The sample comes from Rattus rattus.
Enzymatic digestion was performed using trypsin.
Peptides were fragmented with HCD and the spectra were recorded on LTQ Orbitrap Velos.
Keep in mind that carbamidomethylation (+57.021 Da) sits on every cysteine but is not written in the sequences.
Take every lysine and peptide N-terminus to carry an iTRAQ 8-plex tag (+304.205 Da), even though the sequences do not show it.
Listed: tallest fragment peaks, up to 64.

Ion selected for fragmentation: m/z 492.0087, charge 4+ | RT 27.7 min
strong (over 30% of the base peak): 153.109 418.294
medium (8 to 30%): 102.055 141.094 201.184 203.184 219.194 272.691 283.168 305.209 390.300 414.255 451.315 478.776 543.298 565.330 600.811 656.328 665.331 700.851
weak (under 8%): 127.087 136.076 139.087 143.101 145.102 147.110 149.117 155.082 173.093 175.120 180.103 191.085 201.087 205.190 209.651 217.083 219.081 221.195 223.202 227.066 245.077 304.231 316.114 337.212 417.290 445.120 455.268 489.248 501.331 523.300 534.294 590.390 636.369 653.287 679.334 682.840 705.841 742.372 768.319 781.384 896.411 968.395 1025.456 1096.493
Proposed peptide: LM[+15.9949]AEDEEGYRK
Match confidence: 99%
Alternative assignments: none
Elemental formula: C70[13C]14H137N21[15N]2O28S
Calculated monoisotopic mass: 1964.0135 Da
Error: -3.9 ppm
Matched intensity: 58%
Precursor neutral mass: 1964.006 Da
What each peak is: y1 = 451.32 | y4^2 = 414.26 | y5^2 = 478.78 | y6^2 = 543.30 | y7^2 = 600.81 | y8^2 = 665.33 | y9^2 = 700.85 | b1 = 418.29 | b2 = 565.33 | b3 = 636.37 | y2-NH3 = 590.39 | y6-H2O^2 = 534.29 | y8-H2O^2 = 656.33 | b2-CH4SO = 501.33 | a1 = 390.30 | int. AE-CO = 173.09 | int. M[+15.9949]A-CO = 191.09 | int. AE = 201.09 | int. ED-CO = 217.08 | int. M[+15.9949]A = 219.08 | int. ED-H2O = 227.07 | int. ED = 245.08 | int. AED = 316.11 | Imm-E = 102.06 | Imm-Y = 136.08 | tag ion = 305.21